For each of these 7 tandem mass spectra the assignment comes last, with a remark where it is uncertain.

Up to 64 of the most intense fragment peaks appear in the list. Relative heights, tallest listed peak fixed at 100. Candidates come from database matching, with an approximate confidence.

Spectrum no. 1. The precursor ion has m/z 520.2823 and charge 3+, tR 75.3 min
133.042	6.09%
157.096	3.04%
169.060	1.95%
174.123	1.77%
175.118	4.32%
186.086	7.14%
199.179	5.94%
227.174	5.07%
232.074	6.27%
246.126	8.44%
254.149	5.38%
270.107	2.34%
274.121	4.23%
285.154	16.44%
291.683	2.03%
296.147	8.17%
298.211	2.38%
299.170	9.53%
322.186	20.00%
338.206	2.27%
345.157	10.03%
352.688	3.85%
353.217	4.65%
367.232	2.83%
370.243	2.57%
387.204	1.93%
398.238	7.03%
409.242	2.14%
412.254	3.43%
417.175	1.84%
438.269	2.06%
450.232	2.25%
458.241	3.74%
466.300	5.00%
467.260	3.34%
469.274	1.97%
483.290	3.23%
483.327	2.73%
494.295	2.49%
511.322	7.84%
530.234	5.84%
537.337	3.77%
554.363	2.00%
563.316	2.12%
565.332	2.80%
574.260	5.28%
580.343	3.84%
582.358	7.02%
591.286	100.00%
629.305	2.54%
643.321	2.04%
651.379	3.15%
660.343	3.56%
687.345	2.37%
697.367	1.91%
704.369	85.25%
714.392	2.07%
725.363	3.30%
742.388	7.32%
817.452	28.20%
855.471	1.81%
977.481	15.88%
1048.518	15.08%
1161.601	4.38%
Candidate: VGQLLAC[+57.0215]LIGTQ[-17.0265]FR (moderate)
Precursor neutral mass: 1557.825 Da
Assignments:
133.042	6.09% = imm(C(cam))
157.096	3.04% = b2+
169.060	1.95% = ?
174.123	1.77% = ?
175.118	4.32% = y1+
186.086	7.14% = int. GQ
199.179	5.94% = int. LL-CO
227.174	5.07% = int. LL
232.074	6.27% = int. AC[+57.0215]
246.126	8.44% = int. C[+57.0215]L-CO
254.149	5.38% = ?
270.107	2.34% = int. GTQ[-17.0265]
274.121	4.23% = int. C[+57.0215]L
285.154	16.44% = b3+
291.683	2.03% = ?
296.147	8.17% = y5++
298.211	2.38% = int. LLA
299.170	9.53% = int. GQL
322.186	20.00% = y2+
338.206	2.27% = ?
345.157	10.03% = int. LAC[+57.0215]
352.688	3.85% = y6++
353.217	4.65% = ?
367.232	2.83% = ?
370.243	2.57% = a4+
387.204	1.93% = int. C[+57.0215]LI
398.238	7.03% = b4+
409.242	2.14% = ?
412.254	3.43% = int. GQLL
417.175	1.84% = int. GTQ[-17.0265]F
438.269	2.06% = ?
450.232	2.25% = ?
458.241	3.74% = int. LLAC[+57.0215]
466.300	5.00% = ?
467.260	3.34% = ?
469.274	1.97% = ?
483.290	3.23% = ?
483.327	2.73% = a5+
494.295	2.49% = b5-NH3+
511.322	7.84% = b5+
530.234	5.84% = ?
537.337	3.77% = ?
554.363	2.00% = a6+
563.316	2.12% = ?
565.332	2.80% = b6-NH3+
574.260	5.28% = y5-NH3+
580.343	3.84% = ?
582.358	7.02% = b6+
591.286	100.00% = y5+
629.305	2.54% = ?
643.321	2.04% = ?
651.379	3.15% = ?
660.343	3.56% = ?
687.345	2.37% = y6-NH3+
697.367	1.91% = ?
704.369	85.25% = y6+
714.392	2.07% = a7+
725.363	3.30% = b7-NH3+
742.388	7.32% = b7+
817.452	28.20% = y7+
855.471	1.81% = b8+
977.481	15.88% = y8+
1048.518	15.08% = y9+
1161.601	4.38% = y10+

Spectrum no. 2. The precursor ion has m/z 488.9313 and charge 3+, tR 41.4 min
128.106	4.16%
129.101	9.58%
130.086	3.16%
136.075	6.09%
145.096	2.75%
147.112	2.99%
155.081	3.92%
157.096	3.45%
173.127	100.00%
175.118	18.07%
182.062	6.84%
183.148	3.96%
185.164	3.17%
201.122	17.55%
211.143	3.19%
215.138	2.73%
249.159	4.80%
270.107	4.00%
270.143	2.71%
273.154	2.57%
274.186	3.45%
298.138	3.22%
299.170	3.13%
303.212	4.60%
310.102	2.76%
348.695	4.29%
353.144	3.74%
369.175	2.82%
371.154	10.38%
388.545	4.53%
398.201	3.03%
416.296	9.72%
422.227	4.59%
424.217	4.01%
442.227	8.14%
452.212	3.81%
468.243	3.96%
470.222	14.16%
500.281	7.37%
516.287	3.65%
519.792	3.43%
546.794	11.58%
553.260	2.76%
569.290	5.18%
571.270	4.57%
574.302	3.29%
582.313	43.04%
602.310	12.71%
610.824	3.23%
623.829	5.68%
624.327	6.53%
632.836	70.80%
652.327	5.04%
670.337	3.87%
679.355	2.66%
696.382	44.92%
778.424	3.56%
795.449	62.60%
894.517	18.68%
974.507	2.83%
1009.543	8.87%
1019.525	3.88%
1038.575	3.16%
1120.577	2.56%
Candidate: TVTAM[+15.9949]D[-18.0106]VVYALKR (moderate)
Precursor neutral mass: 1463.772 Da
Assignments:
128.106	4.16% = ?
129.101	9.58% = ?
130.086	3.16% = ?
136.075	6.09% = imm(Y)
145.096	2.75% = ?
147.112	2.99% = ?
155.081	3.92% = ?
157.096	3.45% = ?
173.127	100.00% = a2+
175.118	18.07% = y1+
182.062	6.84% = ?
183.148	3.96% = ?
185.164	3.17% = ?
201.122	17.55% = b2+
211.143	3.19% = ?
215.138	2.73% = ?
249.159	4.80% = ?
270.107	4.00% = ?
270.143	2.71% = ?
273.154	2.57% = ?
274.186	3.45% = ?
298.138	3.22% = ?
299.170	3.13% = ?
303.212	4.60% = y2+
310.102	2.76% = ?
348.695	4.29% = ?
353.144	3.74% = ?
369.175	2.82% = ?
371.154	10.38% = ?
388.545	4.53% = y10+++
398.201	3.03% = ?
416.296	9.72% = y3+
422.227	4.59% = y11+++
424.217	4.01% = ?
442.227	8.14% = ?
452.212	3.81% = ?
468.243	3.96% = ?
470.222	14.16% = ?
500.281	7.37% = ?
516.287	3.65% = ?
519.792	3.43% = ?
546.794	11.58% = y9++
553.260	2.76% = b6-CH4SO+
569.290	5.18% = ?
571.270	4.57% = ?
574.302	3.29% = ?
582.313	43.04% = y10++
602.310	12.71% = ?
610.824	3.23% = ?
623.829	5.68% = y11-H2O++
624.327	6.53% = y11-NH3++
632.836	70.80% = y11++
652.327	5.04% = b7-CH4SO+
670.337	3.87% = ?
679.355	2.66% = ?
696.382	44.92% = ?
778.424	3.56% = ?
795.449	62.60% = ?
894.517	18.68% = ?
974.507	2.83% = ?
1009.543	8.87% = ?
1019.525	3.88% = ?
1038.575	3.16% = ?
1120.577	2.56% = ?

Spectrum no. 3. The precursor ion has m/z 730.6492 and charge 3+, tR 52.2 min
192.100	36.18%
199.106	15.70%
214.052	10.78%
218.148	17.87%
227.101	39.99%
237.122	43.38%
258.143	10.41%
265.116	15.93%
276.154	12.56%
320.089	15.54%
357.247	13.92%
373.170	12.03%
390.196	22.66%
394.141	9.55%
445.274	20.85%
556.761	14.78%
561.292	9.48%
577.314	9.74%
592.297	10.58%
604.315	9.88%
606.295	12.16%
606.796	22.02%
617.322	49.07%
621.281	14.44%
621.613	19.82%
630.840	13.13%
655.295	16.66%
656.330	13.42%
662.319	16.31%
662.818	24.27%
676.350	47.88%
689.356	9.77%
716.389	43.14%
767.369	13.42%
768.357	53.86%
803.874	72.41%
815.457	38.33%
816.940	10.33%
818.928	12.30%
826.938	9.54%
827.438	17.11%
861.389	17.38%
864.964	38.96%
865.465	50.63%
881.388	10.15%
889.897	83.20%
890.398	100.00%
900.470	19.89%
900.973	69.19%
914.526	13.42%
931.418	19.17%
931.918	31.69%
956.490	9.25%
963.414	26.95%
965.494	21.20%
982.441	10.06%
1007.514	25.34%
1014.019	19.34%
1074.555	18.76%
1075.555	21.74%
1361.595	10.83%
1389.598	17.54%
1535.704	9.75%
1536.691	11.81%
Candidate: YTM[+15.9949]GDAPDFDRSQ[+0.9840]WLNEK (strong)
Mods: oxidation on M3 and deamidation on Q13 | Molecular formula: C95H136N24O34S | Theoretical neutral mass: 2188.9371 Da | Precursor mass error: -5.2 ppm | Intensity explained: 40% | Precursor neutral mass: 2188.926 Da
Assignments:
192.100	36.18% = ?
199.106	15.70% = ?
214.052	10.78% = ?
218.148	17.87% = ?
227.101	39.99% = ?
237.122	43.38% = a2+
258.143	10.41% = y2-H2O+
265.116	15.93% = b2+
276.154	12.56% = y2+
320.089	15.54% = int. M[+15.9949]GD
357.247	13.92% = ?
373.170	12.03% = y3-NH3+
390.196	22.66% = y3+
394.141	9.55% = b3-H2O+
445.274	20.85% = ?
556.761	14.78% = ?
561.292	9.48% = ?
577.314	9.74% = ?
592.297	10.58% = ?
604.315	9.88% = ?
606.295	12.16% = ?
606.796	22.02% = ?
617.322	49.07% = ?
621.281	14.44% = ?
621.613	19.82% = ?
630.840	13.13% = ?
655.295	16.66% = ?
656.330	13.42% = ?
662.319	16.31% = y10++
662.818	24.27% = y10++ isotope
676.350	47.88% = ?
689.356	9.77% = y5+
716.389	43.14% = ?
767.369	13.42% = ?
768.357	53.86% = y12++
803.874	72.41% = y13++
815.457	38.33% = ?
816.940	10.33% = ?
818.928	12.30% = ?
826.938	9.54% = ?
827.438	17.11% = ?
861.389	17.38% = y14++
864.964	38.96% = ?
865.465	50.63% = ?
881.388	10.15% = y15-NH3++
889.897	83.20% = y15++
890.398	100.00% = y15++ isotope
900.470	19.89% = ?
900.973	69.19% = ?
914.526	13.42% = ?
931.418	19.17% = y16-CH4SO++
931.918	31.69% = y16-CH4SO++ isotope
956.490	9.25% = ?
963.414	26.95% = y16++
965.494	21.20% = ?
982.441	10.06% = ?
1007.514	25.34% = ?
1014.019	19.34% = ?
1074.555	18.76% = ?
1075.555	21.74% = ?
1361.595	10.83% = ?
1389.598	17.54% = ?
1535.704	9.75% = y12+
1536.691	11.81% = ?

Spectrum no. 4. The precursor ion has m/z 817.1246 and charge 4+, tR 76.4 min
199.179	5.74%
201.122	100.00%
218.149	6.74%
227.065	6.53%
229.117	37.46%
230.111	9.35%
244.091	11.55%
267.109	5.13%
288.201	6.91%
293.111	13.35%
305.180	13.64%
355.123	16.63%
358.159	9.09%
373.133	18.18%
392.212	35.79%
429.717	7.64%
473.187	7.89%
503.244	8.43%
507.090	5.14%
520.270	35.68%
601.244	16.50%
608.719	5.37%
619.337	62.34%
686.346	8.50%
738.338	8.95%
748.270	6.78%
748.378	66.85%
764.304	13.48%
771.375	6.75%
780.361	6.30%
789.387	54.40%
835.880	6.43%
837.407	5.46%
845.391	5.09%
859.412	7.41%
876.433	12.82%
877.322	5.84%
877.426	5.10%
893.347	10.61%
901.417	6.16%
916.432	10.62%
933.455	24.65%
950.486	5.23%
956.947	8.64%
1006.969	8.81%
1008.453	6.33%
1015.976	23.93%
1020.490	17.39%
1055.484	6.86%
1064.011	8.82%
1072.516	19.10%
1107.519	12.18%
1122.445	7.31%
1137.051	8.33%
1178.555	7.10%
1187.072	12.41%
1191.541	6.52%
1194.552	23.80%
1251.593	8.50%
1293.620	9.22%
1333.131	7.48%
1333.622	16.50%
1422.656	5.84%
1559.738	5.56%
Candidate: DIEN[+0.9840]QYETQITQIEHEVSSSGQEVQSSAK (strong); DIENQ[+0.9840]YETQITQIEHEVSSSGQEVQSSAK (very weak)
Localization is not certain.
Mods: deamidation on N4 | Molecular formula: C135H213N37O57 | Theoretical neutral mass: 3264.4906 Da | Precursor mass error: -6.5 ppm | Intensity explained: 82% | Precursor neutral mass: 3264.469 Da
Assignments, assuming the first:
199.179	5.74% = ?
201.122	100.00% = a2+
218.149	6.74% = y2+
227.065	6.53% = ?
229.117	37.46% = b2+
230.111	9.35% = int. TQ
244.091	11.55% = int. N[+0.9840]Q
267.109	5.13% = int. EH
288.201	6.91% = ?
293.111	13.35% = int. YE
305.180	13.64% = y3+
355.123	16.63% = int. EN[+0.9840]Q-H2O
358.159	9.09% = b3+
373.133	18.18% = int. EN[+0.9840]Q
392.212	35.79% = y4+
429.717	7.64% = y8-H2O++
473.187	7.89% = b4+
503.244	8.43% = y5-NH3+
507.090	5.14% = ?
520.270	35.68% = y5+
601.244	16.50% = b5+
608.719	5.37% = ?
619.337	62.34% = y6+
686.346	8.50% = ?
738.338	8.95% = ?
748.270	6.78% = ?
748.378	66.85% = y7+
764.304	13.48% = b6+
771.375	6.75% = ?
780.361	6.30% = y15++
789.387	54.40% = ?
835.880	6.43% = y16-H2O++
837.407	5.46% = ?
845.391	5.09% = ?
859.412	7.41% = y8-NH3+
876.433	12.82% = y8+
877.322	5.84% = ?
877.426	5.10% = ?
893.347	10.61% = b7+
901.417	6.16% = y17++
916.432	10.62% = y9-NH3+
933.455	24.65% = y9+
950.486	5.23% = ?
956.947	8.64% = y18-NH3++
1006.969	8.81% = y19-H2O++
1008.453	6.33% = ?
1015.976	23.93% = y19++
1020.490	17.39% = y10+
1055.484	6.86% = ?
1064.011	8.82% = y20-NH3++
1072.516	19.10% = y20++
1107.519	12.18% = y11+
1122.445	7.31% = b9+
1137.051	8.33% = ?
1178.555	7.10% = y22-NH3++
1187.072	12.41% = y22++
1191.541	6.52% = ?
1194.552	23.80% = y12+
1251.593	8.50% = y23++
1293.620	9.22% = y13+
1333.131	7.48% = y24++
1333.622	16.50% = y24++ isotope
1422.656	5.84% = y14+
1559.738	5.56% = ?

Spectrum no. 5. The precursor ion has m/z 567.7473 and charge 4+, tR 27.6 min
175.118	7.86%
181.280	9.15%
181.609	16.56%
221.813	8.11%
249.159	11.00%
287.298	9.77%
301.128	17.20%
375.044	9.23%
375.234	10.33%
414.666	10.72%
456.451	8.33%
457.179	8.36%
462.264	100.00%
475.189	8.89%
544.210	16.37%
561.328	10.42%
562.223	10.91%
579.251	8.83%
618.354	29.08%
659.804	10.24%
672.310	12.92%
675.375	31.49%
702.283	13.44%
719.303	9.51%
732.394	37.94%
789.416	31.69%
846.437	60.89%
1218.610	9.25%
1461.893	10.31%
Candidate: HYSSSRSGGGGGGGGC[+57.0215]GGGGGVSSLR selected as M+1 (strong)
Mods: carbamidomethylation on C16 | Molecular formula: C87H139N35O35S | Theoretical neutral mass: 2265.9894 Da | Intensity explained: 71% | Precursor neutral mass: 2266.960 Da (M+1 peak)
Assignments:
175.118	7.86% = y1+
181.280	9.15% = ?
181.609	16.56% = ?
221.813	8.11% = ?
249.159	11.00% = ?
287.298	9.77% = ?
301.128	17.20% = b2+
375.044	9.23% = ?
375.234	10.33% = y3+
414.666	10.72% = ?
456.451	8.33% = ?
457.179	8.36% = b4-H2O+
462.264	100.00% = y4+
475.189	8.89% = b4+
544.210	16.37% = b5-H2O+
561.328	10.42% = y5+
562.223	10.91% = b5+
579.251	8.83% = ?
618.354	29.08% = y6+
659.804	10.24% = ?
672.310	12.92% = ?
675.375	31.49% = y7+
702.283	13.44% = ?
719.303	9.51% = ?
732.394	37.94% = y8+
789.416	31.69% = y9+
846.437	60.89% = y10+
1218.610	9.25% = ?
1461.893	10.31% = ?

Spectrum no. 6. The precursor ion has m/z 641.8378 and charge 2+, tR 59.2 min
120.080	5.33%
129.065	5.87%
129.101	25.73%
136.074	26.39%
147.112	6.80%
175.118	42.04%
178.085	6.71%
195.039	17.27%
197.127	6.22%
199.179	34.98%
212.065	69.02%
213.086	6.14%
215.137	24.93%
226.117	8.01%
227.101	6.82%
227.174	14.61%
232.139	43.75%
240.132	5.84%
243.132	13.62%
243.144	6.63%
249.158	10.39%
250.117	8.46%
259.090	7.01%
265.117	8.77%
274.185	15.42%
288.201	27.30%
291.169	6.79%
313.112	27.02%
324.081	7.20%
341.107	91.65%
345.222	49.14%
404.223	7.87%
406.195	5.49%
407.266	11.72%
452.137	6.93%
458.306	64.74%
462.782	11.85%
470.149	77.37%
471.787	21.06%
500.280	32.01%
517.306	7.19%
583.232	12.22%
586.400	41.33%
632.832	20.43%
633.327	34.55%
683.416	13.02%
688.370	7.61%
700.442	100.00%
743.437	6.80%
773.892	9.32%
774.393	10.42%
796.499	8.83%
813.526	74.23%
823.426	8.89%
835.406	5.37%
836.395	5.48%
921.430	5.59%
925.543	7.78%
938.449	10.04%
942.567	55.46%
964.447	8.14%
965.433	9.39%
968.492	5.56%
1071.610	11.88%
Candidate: ND[-18.0106]EELNKLLGR (strong)
Mods: dehydration on D2 | Molecular formula: C54H91N17O19 | Theoretical neutral mass: 1281.6677 Da | Precursor mass error: -5.2 ppm | Intensity explained: 77% | Precursor neutral mass: 1281.661 Da
Assignments:
120.080	5.33% = ?
129.065	5.87% = ?
129.101	25.73% = ?
136.074	26.39% = ?
147.112	6.80% = ?
175.118	42.04% = y1+
178.085	6.71% = ?
195.039	17.27% = b2-NH3+
197.127	6.22% = ?
199.179	34.98% = int. LL-CO
212.065	69.02% = b2+
213.086	6.14% = ?
215.137	24.93% = int. EL-CO
226.117	8.01% = ?
227.101	6.82% = ?
227.174	14.61% = int. LL
232.139	43.75% = y2+
240.132	5.84% = ?
243.132	13.62% = int. EL
243.144	6.63% = int. NK
249.158	10.39% = ?
250.117	8.46% = ?
259.090	7.01% = int. EE
265.117	8.77% = ?
274.185	15.42% = ?
288.201	27.30% = ?
291.169	6.79% = ?
313.112	27.02% = a3+
324.081	7.20% = b3-NH3+
341.107	91.65% = b3+
345.222	49.14% = y3+
404.223	7.87% = ?
406.195	5.49% = ?
407.266	11.72% = y7++
452.137	6.93% = b4-H2O+
458.306	64.74% = y4+
462.782	11.85% = y8-H2O++
470.149	77.37% = b4+
471.787	21.06% = y8++
500.280	32.01% = ?
517.306	7.19% = ?
583.232	12.22% = b5+
586.400	41.33% = y5+
632.832	20.43% = prec-H2O++
633.327	34.55% = prec-NH3++
683.416	13.02% = y6-NH3+
688.370	7.61% = ?
700.442	100.00% = y6+
743.437	6.80% = ?
773.892	9.32% = ?
774.393	10.42% = ?
796.499	8.83% = y7-NH3+
813.526	74.23% = y7+
823.426	8.89% = ?
835.406	5.37% = ?
836.395	5.48% = ?
921.430	5.59% = b8-NH3+
925.543	7.78% = y8-NH3+
938.449	10.04% = b8+
942.567	55.46% = y8+
964.447	8.14% = ?
965.433	9.39% = ?
968.492	5.56% = ?
1071.610	11.88% = y9+

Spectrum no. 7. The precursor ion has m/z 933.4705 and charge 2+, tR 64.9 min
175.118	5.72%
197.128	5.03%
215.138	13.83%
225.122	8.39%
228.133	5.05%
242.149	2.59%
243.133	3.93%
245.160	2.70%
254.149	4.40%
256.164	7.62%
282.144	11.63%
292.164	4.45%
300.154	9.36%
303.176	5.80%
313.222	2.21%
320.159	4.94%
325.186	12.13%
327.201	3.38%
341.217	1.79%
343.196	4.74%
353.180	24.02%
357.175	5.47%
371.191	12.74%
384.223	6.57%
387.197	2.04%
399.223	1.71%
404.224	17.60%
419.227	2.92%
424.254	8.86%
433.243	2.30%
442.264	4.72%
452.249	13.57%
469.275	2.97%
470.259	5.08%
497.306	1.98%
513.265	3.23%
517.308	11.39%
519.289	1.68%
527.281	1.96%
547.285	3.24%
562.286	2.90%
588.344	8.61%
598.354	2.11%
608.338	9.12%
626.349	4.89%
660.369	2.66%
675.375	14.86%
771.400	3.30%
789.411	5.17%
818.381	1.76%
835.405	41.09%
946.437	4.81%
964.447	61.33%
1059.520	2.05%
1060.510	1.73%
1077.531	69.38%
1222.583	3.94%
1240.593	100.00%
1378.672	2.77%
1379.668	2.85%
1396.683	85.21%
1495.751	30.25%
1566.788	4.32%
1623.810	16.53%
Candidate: EIGAVK[+27.9949]YLEC[+57.0215]SALTQR (strong)
Mods: formylation on K6 and carbamidomethylation on C10 | Molecular formula: C80H132N22O27S | Theoretical neutral mass: 1864.9353 Da | Precursor mass error: -4.7 ppm | Intensity explained: 92% | Precursor neutral mass: 1864.926 Da
Assignments:
175.118	5.72% = y1+
197.128	5.03% = ?
215.138	13.83% = a2+
225.122	8.39% = b2-H2O+
228.133	5.05% = int. GAV
242.149	2.59% = int. IGA
243.133	3.93% = b2+
245.160	2.70% = ?
254.149	4.40% = ?
256.164	7.62% = int. VK[+27.9949]
282.144	11.63% = b3-H2O+
292.164	4.45% = int. K[+27.9949]Y-CO
300.154	9.36% = b3+
303.176	5.80% = y2+
313.222	2.21% = ?
320.159	4.94% = int. K[+27.9949]Y
325.186	12.13% = ?
327.201	3.38% = int. AVK[+27.9949]
341.217	1.79% = int. IGAV
343.196	4.74% = a4+
353.180	24.02% = b4-H2O+
357.175	5.47% = ?
371.191	12.74% = b4+
384.223	6.57% = int. GAVK[+27.9949]
387.197	2.04% = y3-NH3+
399.223	1.71% = ?
404.224	17.60% = y3+
419.227	2.92% = int. VK[+27.9949]Y
424.254	8.86% = ?
433.243	2.30% = int. K[+27.9949]YL
442.264	4.72% = a5+
452.249	13.57% = b5-H2O+
469.275	2.97% = ?
470.259	5.08% = b5+
497.306	1.98% = ?
513.265	3.23% = ?
517.308	11.39% = y4+
519.289	1.68% = ?
527.281	1.96% = ?
547.285	3.24% = ?
562.286	2.90% = int. K[+27.9949]YLE
588.344	8.61% = y5+
598.354	2.11% = a6+
608.338	9.12% = b6-H2O+
626.349	4.89% = b6+
660.369	2.66% = ?
675.375	14.86% = y6+
771.400	3.30% = b7-H2O+
789.411	5.17% = b7+
818.381	1.76% = y7-NH3+
835.405	41.09% = y7+
946.437	4.81% = y8-H2O+
964.447	61.33% = y8+
1059.520	2.05% = y9-H2O+
1060.510	1.73% = y9-NH3+
1077.531	69.38% = y9+
1222.583	3.94% = y10-H2O+
1240.593	100.00% = y10+
1378.672	2.77% = y11-H2O+
1379.668	2.85% = y11-NH3+
1396.683	85.21% = y11+
1495.751	30.25% = y12+
1566.788	4.32% = y13+
1623.810	16.53% = y14+

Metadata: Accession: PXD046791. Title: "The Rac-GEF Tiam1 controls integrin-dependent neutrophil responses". The sample was prepared from Mus musculus. Conditions of this sample: material: neutrophils; treatment: fMLP; bait GST-Rac1-G15A; extract: GST-Rac1-G15A pull-down, high-pH reversed-phase fractions. Proteins were cut into peptides with trypsin. Spectra were recorded on Orbitrap Fusion Lumos using HCD fragmentation.